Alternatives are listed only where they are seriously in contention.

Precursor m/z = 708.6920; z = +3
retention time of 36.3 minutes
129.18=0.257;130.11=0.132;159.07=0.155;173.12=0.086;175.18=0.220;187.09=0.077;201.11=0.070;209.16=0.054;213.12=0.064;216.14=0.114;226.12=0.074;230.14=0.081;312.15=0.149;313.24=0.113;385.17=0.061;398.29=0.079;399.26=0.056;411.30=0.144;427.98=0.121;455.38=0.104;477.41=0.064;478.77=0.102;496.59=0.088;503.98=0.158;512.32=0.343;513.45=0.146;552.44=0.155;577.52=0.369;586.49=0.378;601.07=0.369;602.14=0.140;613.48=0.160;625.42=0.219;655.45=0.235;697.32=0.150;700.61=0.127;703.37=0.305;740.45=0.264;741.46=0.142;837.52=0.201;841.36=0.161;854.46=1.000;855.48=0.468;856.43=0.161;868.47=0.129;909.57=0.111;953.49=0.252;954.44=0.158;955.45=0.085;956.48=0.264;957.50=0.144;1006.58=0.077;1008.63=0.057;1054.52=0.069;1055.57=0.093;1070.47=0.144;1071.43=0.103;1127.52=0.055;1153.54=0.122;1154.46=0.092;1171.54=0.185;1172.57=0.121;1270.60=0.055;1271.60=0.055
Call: AAVRQEWDNTVNDLTVHR (0.99)
Mods: none
Molecular formula: C90H142N30O30
Precursor mass error: +1.6 ppm
Share of listed intensity explained: 64%
Bond coverage: 13 of 17
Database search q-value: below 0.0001
Protein match: Spindle and centriole-associated protein 1 (Spice1, Q8C804)
Residues: 25-42
Neutral mass: 2123.054 Da
Order taken from the database: A1-R4, Q5-E6
Peak assignments:
129.18=0.257 "unknown";130.11=0.132 "unknown";159.07=0.155 "immonium W";173.12=0.086 "unknown";175.18=0.220 "y1";187.09=0.077 "unknown";201.11=0.070 "unknown";209.16=0.054 "unknown";213.12=0.064 "unknown";216.14=0.114 "unknown";226.12=0.074 "unknown";230.14=0.081 "unknown";312.15=0.149 "y2";313.24=0.113 "unknown";385.17=0.061 "unknown";398.29=0.079 "b4";399.26=0.056 "unknown";411.30=0.144 "y3";427.98=0.121 "y7(2+)";455.38=0.104 "unknown";477.41=0.064 "y8(2+)";478.77=0.102 "b8(2+)";496.59=0.088 "unknown";503.98=0.158 "unknown";512.32=0.343 "y4";513.45=0.146 "y4 13C";552.44=0.155 "unknown";577.52=0.369 "b10-H2O(2+)";586.49=0.378 "b10(2+)";601.07=0.369 "unknown";602.14=0.140 "unknown";613.48=0.160 "unknown";625.42=0.219 "y5";655.45=0.235 "b6";697.32=0.150 "unknown";700.61=0.127 "unknown";703.37=0.305 "unknown";740.45=0.264 "y6";741.46=0.142 "y6 13C";837.52=0.201 "y7-NH3";841.36=0.161 "b7";854.46=1.000 "y7";855.48=0.468 "y7 13C";856.43=0.161 "unknown";868.47=0.129 "unknown";909.57=0.111 "unknown";953.49=0.252 "y8";954.44=0.158 "y8 13C";955.45=0.085 "unknown";956.48=0.264 "b8";957.50=0.144 "b8 13C";1006.58=0.077 "unknown";1008.63=0.057 "unknown";1054.52=0.069 "y9";1055.57=0.093 "unknown";1070.47=0.144 "b9";1071.43=0.103 "b9 13C";1127.52=0.055 "unknown";1153.54=0.122 "b10-H2O";1154.46=0.092 "b10-H2O 13C";1171.54=0.185 "b10";1172.57=0.121 "b10 13C";1270.60=0.055 "b11";1271.60=0.055 "b11 13C"

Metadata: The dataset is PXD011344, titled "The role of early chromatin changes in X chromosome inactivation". Origin (species): Mus musculus. Recorded for this sample: strain: TX1072 female embryonic stem cell line or derived clone; material: embryonic stem cell nuclear extract; extract: anti-FLAG immunoprecipitation, on-bead digest. Digestion was done with trypsin. MS/MS on Orbitrap Fusion, fragmentation by HCD. MS2 resolution: low (0.5 m/z tolerance).